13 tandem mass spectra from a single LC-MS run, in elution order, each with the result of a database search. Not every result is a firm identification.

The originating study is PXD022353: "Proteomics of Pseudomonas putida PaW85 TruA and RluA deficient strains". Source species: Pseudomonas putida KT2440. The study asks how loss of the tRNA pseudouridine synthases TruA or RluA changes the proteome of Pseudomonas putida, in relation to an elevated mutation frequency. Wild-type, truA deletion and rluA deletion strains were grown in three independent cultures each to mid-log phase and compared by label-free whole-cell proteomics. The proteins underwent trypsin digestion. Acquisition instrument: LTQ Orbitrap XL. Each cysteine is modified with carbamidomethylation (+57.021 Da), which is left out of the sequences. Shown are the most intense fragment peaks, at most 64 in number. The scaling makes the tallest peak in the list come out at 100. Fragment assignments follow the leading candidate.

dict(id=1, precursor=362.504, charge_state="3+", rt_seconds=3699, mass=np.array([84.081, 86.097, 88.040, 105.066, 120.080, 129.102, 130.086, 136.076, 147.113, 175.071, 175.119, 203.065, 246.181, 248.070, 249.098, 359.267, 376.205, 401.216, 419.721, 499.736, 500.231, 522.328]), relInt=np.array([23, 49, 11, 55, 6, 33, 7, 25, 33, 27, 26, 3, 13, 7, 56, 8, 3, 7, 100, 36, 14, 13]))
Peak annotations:
y(1): 175.119
y(5)++: 376.205
y(6)++: 419.721
y(7)++: 499.736
b(2): 248.070
imm L/I: 86.097
imm F: 120.080
Peptide candidates:
1) SCSCLFRR - confident
Calculated monoisotopic mass: 1084.4906 Da
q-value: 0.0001
Protein: N(4)-bis(aminopropyl)spermidine synthase C-terminal domain-containing protein (PP_5395, Q88BY9)

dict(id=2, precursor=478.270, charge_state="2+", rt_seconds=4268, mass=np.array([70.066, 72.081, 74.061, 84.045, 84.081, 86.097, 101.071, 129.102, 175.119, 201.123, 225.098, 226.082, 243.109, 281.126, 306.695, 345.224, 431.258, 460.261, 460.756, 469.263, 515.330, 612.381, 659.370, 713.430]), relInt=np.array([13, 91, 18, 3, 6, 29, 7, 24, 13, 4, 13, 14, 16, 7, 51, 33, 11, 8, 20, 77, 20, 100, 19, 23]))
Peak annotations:
y(1): 175.119
y(3): 345.224
y(5): 515.330
y(6): 612.381
y(6)++: 306.695
y(7): 713.430
b(2): 243.109
b(2)-H2O: 225.098
b(2)-NH3: 226.082
a(1): 101.071
p-H2O++: 469.263
imm P: 70.066
imm T: 74.061
imm Q-NH3: 84.045
imm L/I: 86.097
Peptide candidates:
1) QNTPGIGIR - confident
Calculated monoisotopic mass: 954.5247 Da
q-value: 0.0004
Protein: Fe/S biogenesis protein NfuA (nfuA, Q88KB2)

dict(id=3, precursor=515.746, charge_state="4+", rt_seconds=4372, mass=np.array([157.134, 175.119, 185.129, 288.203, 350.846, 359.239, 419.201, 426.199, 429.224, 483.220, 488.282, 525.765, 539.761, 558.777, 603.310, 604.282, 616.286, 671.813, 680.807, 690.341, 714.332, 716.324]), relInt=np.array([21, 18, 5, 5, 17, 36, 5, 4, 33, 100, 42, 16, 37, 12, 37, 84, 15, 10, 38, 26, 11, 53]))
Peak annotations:
y(1): 175.119
y(2): 288.203
y(3): 359.239
y(4): 488.282
y(5): 603.310
y(6): 690.341
y(15)+++: 616.286
b(6): 714.332
b(7)++: 426.199
b(8)++: 483.220
b(9)++: 539.761
b(10)++: 604.282
internal-AL-CO: 157.134
internal-AL: 185.129
Peptide candidates:
1) GRFESHHNIEYSDEALR - confident
Calculated monoisotopic mass: 2058.9508 Da
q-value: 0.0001
Protein: ATP-dependent serine protease (clpA, Q88FS5)

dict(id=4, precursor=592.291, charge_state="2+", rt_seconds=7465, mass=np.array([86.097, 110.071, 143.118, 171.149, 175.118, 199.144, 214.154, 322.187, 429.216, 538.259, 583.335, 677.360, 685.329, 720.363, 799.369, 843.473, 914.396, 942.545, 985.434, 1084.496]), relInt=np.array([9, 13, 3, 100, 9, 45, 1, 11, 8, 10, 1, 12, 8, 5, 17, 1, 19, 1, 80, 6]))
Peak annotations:
y(1): 175.118
y(2): 322.187
y(4): 538.259
y(5): 685.329
y(6): 799.369
y(7): 914.396
y(8): 985.434
y(9): 1084.496
b(2): 199.144
a(2): 171.149
Peptide candidates:
1) VVADNFSEFR - confident
Calculated monoisotopic mass: 1182.5669 Da
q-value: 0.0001
Protein: Glycosyl transferase (PP_1786, Q88LZ0)

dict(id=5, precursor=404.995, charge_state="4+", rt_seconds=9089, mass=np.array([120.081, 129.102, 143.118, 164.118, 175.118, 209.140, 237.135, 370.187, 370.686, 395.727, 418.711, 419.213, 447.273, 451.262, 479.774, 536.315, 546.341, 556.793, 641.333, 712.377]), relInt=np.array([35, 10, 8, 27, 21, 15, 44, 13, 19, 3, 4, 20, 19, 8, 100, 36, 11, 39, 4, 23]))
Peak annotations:
y(1): 175.118
y(8)++: 451.262
y(9)++: 479.774
y(10)++: 536.315
b(2): 237.135
b(4): 447.273
b(5): 546.341
a(2): 209.140
Peptide candidates:
1) HVPIVLGGIEASLRR - probable
Calculated monoisotopic mass: 1615.9522 Da
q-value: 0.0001
Protein: UPF0313 protein PP_4872 (PP_4872, Q88DF3)

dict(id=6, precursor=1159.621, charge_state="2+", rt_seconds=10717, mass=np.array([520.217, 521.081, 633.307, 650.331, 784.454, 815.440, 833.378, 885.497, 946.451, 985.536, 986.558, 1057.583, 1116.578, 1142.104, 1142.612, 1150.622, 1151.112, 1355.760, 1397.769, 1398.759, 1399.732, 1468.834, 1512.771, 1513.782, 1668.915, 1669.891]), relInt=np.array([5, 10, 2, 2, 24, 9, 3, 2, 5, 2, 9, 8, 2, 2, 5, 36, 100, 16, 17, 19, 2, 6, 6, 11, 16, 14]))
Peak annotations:
y(7): 784.454
y(8): 885.497
y(9): 986.558
y(10): 1057.583
y(13): 1355.760
y(14): 1468.834
y(16): 1668.915
b(6): 650.331
b(5)-NH3: 520.217
b(6)-NH3: 633.307
b(8)-NH3: 833.378
b(9)-NH3: 946.451
p-H2O++: 1150.622
p-NH3++: 1151.112
Peptide candidates:
1) QVGDHLAELGQLATTPEANIIK - probable
Calculated monoisotopic mass: 2317.2278 Da
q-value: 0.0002
Protein: Isocitrate dehydrogenase [NADP] (idh, Q88FS1)

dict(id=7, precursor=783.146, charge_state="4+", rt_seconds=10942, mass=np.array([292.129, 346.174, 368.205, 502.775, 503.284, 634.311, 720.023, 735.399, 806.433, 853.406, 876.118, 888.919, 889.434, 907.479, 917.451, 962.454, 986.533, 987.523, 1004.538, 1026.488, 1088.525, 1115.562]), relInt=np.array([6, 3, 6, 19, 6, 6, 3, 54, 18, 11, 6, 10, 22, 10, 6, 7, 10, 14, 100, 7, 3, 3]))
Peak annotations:
y(7): 735.399
y(7)++: 368.205
y(8): 806.433
y(9): 907.479
y(10): 1004.538
y(10)++: 502.775
b(6): 634.311
b(16)++: 889.434
y(10)-H2O: 986.533
y(10)-NH3: 987.523
y(11)-NH3: 1115.562
b(3)-H2O: 346.174
internal-QY: 292.129
Peptide candidates:
1) LSYAQAIAAKPQYDWAGYQPTAPSFTGVK - possible

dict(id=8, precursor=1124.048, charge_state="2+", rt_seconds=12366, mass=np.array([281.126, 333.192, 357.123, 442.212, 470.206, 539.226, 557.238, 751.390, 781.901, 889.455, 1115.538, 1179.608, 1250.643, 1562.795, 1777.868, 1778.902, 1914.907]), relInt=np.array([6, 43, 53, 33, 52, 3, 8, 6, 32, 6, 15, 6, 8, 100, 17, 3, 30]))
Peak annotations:
y(2): 333.192
y(5): 751.390
y(9): 1179.608
y(10): 1250.643
y(13): 1562.795
y(13)++: 781.901
y(15)++: 889.455
b(3): 357.123
b(4): 470.206
b(5): 557.238
b(17): 1914.907
b(5)-H2O: 539.226
a(4): 442.212
p-NH3++: 1115.538
Peptide candidates:
1) [Gln->pyro-Glu]-QNMISQPSQASEVIFRDWK - probable
Calculated monoisotopic mass: 2246.0790 Da
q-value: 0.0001
Protein: Tol-Pal system protein TolB (tolB, P0A173)

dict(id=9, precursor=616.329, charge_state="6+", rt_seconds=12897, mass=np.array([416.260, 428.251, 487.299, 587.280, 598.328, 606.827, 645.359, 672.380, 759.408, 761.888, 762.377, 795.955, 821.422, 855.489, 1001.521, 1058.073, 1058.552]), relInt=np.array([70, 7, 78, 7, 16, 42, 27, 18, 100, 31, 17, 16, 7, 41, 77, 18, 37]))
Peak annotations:
y(4): 416.260
y(5): 487.299
y(7): 672.380
y(8): 759.408
b(17)++: 1001.521
b(18)++: 1058.073
y(6)-NH3: 598.328
Peptide candidates:
1) MVVRQPLELTESVEKFDIYVTVSGGGVSGQAGAIR - possible

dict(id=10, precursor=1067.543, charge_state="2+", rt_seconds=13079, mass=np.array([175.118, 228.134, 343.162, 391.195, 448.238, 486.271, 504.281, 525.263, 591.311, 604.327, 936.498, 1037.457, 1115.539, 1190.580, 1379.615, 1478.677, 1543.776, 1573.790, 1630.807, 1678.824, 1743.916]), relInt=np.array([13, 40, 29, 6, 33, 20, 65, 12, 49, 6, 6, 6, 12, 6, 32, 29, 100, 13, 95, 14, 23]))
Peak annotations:
y(4): 448.238
y(6): 604.327
y(10): 1115.539
y(14): 1543.776
y(15): 1630.807
y(17)++: 936.498
b(3): 391.195
b(4): 504.281
b(5): 591.311
b(4)-H2O: 486.271
internal-LN: 228.134
Peptide candidates:
1) DFKISPFALNSFYGVSVDK - probable
Calculated monoisotopic mass: 2133.0783 Da
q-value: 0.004
Protein: Dipeptide ABC transporter-periplasmic binding protein (dppA-III, Q88PG5)

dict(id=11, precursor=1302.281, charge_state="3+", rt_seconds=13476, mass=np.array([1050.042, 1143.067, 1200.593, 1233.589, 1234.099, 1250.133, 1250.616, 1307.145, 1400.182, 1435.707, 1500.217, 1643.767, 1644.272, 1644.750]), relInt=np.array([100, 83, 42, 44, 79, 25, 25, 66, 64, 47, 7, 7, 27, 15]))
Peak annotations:
y(18)++: 1050.042
y(20)++: 1143.067
y(21)++: 1200.593
y(22)++: 1250.133
y(23)++: 1307.145
y(24)++: 1400.182
y(25)++: 1435.707
y(28)++: 1643.767
Peptide candidates:
1) ALFDTACQQAWNVDGEPGFVYTLDWADRPVVHAR - possible

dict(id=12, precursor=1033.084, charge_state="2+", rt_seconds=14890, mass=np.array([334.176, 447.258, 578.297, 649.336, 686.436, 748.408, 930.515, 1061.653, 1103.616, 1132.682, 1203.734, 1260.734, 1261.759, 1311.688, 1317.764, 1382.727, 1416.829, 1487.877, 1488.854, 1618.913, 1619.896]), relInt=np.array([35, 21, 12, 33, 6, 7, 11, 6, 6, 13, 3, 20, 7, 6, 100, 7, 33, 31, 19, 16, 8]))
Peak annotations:
y(6): 686.436
y(9): 1061.653
y(10): 1132.682
y(11): 1203.734
y(12): 1260.734
y(13): 1317.764
y(14): 1416.829
y(15): 1487.877
y(16): 1618.913
b(3): 334.176
b(4): 447.258
b(5): 578.297
b(6): 649.336
b(7): 748.408
Peptide candidates:
1) AVYLMAVGGAAYLVAQAIRK - confident
Calculated monoisotopic mass: 2064.1554 Da
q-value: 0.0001
Protein: Fumarate hydratase class I (PP_0897, Q88PF3)

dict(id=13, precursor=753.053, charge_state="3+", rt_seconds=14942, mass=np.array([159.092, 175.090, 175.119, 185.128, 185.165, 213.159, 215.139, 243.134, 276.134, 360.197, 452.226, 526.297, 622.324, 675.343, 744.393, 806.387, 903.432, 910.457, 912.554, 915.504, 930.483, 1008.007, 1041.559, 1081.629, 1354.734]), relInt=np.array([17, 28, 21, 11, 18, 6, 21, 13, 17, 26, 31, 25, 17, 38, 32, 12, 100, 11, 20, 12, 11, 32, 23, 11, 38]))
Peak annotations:
y(1): 175.119
y(3): 360.197
y(6): 675.343
y(7): 806.387
y(8): 903.432
y(8)++: 452.226
y(18)++: 1008.007
b(2): 243.134
b(9): 1041.559
b(12): 1354.734
b(8)-H2O: 910.457
a(2): 215.139
internal-LA: 185.128
Peptide candidates:
1) ELADTLRELLAEPMSLDGQR - probable
Calculated monoisotopic mass: 2256.1420 Da
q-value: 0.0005
Protein: PAS/PAC/GAF sensor-containing diguanylate cyclase/phosphodiesterase (PP_1983, Q88LF0)